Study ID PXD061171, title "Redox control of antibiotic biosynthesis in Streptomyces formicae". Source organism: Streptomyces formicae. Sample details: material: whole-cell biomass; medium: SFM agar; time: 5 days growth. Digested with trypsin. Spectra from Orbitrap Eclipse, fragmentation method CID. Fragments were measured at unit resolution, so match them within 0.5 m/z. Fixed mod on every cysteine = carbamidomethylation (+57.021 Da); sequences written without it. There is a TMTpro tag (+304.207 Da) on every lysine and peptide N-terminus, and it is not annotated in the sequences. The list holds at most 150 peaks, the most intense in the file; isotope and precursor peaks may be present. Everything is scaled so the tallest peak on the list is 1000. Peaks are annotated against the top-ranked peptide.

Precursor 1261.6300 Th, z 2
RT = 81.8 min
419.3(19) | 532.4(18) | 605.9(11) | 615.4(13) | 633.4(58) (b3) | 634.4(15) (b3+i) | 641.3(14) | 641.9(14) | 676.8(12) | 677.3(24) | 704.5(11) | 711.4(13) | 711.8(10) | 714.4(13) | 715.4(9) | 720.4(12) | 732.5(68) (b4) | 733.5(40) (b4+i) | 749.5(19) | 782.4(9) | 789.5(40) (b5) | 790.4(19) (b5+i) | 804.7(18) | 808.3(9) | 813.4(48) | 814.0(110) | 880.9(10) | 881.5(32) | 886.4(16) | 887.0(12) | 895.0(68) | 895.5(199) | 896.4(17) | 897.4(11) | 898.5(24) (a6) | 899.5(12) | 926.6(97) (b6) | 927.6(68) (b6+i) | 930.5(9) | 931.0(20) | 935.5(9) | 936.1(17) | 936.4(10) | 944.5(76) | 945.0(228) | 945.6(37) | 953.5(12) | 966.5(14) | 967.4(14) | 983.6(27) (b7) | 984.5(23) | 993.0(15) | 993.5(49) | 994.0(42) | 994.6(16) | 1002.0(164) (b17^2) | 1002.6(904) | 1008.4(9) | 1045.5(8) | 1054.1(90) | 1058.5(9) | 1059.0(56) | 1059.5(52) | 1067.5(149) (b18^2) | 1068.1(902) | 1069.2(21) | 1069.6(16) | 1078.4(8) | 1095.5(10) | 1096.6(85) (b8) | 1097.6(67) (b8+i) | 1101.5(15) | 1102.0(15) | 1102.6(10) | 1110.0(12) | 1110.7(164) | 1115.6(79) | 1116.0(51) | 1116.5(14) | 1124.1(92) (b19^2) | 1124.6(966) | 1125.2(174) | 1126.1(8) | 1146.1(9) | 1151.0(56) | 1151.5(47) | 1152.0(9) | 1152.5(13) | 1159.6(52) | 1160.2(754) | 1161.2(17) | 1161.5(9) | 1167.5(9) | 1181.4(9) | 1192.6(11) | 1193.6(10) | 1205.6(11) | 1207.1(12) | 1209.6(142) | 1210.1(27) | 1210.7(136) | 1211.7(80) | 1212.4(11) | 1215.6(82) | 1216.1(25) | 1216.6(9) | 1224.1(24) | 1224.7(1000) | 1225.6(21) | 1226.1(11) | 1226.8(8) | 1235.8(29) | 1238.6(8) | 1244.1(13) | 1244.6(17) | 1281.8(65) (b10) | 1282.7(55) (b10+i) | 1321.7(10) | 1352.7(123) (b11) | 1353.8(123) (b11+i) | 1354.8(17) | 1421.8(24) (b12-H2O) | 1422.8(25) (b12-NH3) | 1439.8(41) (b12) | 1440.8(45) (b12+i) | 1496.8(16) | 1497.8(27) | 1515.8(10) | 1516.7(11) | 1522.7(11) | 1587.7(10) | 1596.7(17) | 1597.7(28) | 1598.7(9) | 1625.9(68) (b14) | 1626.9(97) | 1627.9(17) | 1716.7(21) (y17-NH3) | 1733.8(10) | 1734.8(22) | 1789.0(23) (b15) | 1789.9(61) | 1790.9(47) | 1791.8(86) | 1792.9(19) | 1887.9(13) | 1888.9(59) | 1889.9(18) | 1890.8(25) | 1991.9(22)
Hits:
  NLTVGHGLNAASGEYVDMIAEG (0.99)
Chemical formula: C102[13C]7H173N27[15N]2O37S | Calculated monoisotopic mass: 2521.2443 Da | Precursor mass error: +0.4 ppm | Share of listed intensity explained: 16% | Cleavages seen: 14 of 21 | From protein: Chaperonin GroEL (groEL, A0A291QB28) | Protein's organism: Streptomyces formicae | Observed mass: 2521.245 Da | Termini: one end was not made by the enzyme